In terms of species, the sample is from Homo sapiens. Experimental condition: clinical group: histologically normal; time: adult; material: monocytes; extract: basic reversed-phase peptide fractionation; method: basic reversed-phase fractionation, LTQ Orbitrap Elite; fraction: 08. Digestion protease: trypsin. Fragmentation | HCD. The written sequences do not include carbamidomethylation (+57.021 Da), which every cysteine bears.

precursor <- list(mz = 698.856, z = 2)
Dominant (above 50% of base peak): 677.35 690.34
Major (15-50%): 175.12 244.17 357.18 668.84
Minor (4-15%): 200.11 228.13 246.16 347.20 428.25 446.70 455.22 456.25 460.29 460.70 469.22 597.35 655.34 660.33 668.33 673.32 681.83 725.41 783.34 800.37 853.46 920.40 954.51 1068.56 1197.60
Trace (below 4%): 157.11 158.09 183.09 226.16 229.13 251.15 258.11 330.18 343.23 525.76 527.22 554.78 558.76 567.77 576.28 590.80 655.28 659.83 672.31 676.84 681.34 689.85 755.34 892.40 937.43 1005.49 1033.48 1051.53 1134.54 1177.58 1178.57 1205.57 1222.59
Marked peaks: 157.11 [y1-H2O]; 158.09 [y1-NH3]; 175.12 [y1]; 200.11 [b1]; 229.13 [y2-NH3]; 246.16 [y2]; 251.15 [int. HI]; 330.18 [y3-NH3]; 347.20 [y3]; 460.29 [y4]; 460.70 [b7-NH3++]; 469.22 [b7++]; 525.76 [b8++]; 527.22 [b4-NH3]; 567.77 [b9-NH3++]; 576.28 [b9++]; 597.35 [y5]; 655.28 [b5-NH3]; 672.31 [b5]; 689.85 [p-H2O++]; 690.34 [p-NH3++]; 725.41 [y6]; 783.34 [b6-NH3]; 800.37 [b6]; 853.46 [y7]; 920.40 [b7-NH3]; 937.43 [b7]; 954.51 [y8]; 1033.48 [b8-NH3]; 1051.53 [y9-NH3]; 1068.56 [y9]; 1134.54 [b9-NH3]; 1197.60 [y10]; 1205.57 [b10-NH3]; 1222.59 [b10]
Candidate peptides: {"(+43.01)-RENTQQHITAR": "99%"}
Modified residues: carbamylation on the N-terminus
Monoisotopic mass: 1395.6967 Da
Explained intensity: 53%
Taxon: Homo sapiens
Precursor neutral mass: 1395.697 Da
Stretches of unproven order: none